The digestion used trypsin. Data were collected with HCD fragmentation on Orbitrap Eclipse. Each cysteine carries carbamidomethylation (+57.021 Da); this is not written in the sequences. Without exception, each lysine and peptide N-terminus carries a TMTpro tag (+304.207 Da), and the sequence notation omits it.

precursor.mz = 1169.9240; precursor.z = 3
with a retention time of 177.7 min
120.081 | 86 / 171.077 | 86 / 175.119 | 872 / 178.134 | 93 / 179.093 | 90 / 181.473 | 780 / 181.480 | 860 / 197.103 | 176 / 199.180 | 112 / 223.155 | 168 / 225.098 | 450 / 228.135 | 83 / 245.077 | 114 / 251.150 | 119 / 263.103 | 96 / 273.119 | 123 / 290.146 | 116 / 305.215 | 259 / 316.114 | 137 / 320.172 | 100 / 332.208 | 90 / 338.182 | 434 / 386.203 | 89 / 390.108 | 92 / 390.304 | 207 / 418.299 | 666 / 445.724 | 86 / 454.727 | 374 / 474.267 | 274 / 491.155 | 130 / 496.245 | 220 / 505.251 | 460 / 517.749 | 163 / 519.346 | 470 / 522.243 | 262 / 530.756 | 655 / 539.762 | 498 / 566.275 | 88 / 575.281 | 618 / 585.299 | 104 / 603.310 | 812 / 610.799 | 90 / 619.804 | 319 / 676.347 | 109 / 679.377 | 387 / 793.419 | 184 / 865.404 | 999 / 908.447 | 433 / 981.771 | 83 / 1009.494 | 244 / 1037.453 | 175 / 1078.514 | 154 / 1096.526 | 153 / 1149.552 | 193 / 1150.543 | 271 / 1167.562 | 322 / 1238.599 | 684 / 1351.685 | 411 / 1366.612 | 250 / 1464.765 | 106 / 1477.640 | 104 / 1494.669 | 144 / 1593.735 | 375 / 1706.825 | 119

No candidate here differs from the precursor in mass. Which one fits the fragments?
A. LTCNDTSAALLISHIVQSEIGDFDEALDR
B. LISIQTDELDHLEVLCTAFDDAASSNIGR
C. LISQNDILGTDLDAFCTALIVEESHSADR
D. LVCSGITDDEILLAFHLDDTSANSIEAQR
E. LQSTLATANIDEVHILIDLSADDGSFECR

A fits best. Match counts for b and y ions: 22 for A, 3 for B, 3 for C, 2 for D and 2 for E.

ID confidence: 99%
Explained peaks: immonium F 120.081, y1 175.119, internal SH-CO 197.103, internal HI-CO 223.155, internal SH 225.098, internal VQ 228.135, internal DE 245.077, internal HI 251.150, internal DF 263.103, y2-NH3 273.119, y2 290.146, cleaved tag 305.215, internal DEA 316.114, internal ISH-H2O 320.172, internal ISH 338.182, y3-NH3 386.203, internal CND 390.108, a1 390.304, b1 418.299, y4 474.267, internal TCND 491.155, b2 519.346, y5-H2O 585.299, y5 603.310, b3 679.377, b4 793.419, y7 865.404, b5 908.447, b6 1009.494, y9 1037.453, b7-H2O 1078.514, b7 1096.526, b8-H2O 1149.552, y10 1150.543, b8 1167.562, b9 1238.599, b10 1351.685, y12 1366.612, b11 1464.765, y13-NH3 1477.640, y13 1494.669, y14 1593.735, y15 1706.825